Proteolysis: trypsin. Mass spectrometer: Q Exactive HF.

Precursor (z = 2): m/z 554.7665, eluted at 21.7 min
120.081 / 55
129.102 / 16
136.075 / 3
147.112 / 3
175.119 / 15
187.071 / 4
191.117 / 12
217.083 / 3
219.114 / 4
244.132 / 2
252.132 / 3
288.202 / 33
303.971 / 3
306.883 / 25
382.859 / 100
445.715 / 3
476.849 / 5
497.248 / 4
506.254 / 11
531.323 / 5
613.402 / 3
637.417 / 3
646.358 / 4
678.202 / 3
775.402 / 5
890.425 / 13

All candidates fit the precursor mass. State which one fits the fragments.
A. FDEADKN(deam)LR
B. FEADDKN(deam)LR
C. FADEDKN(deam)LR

Choose C, FADEDKN(deam)LR. The b and y ion matches total 4 for A, 4 for B and 8 for C.

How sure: near certain
Labelled peaks:
120.081: imm(F)
175.119: y(1)
187.071: int AD
191.117: a(2)
219.114: b(2)
244.132: int DK
288.202: y(2)
445.715: y(7) 2+
531.323: y(4)
646.358: y(5)
775.402: y(6)
890.425: y(7)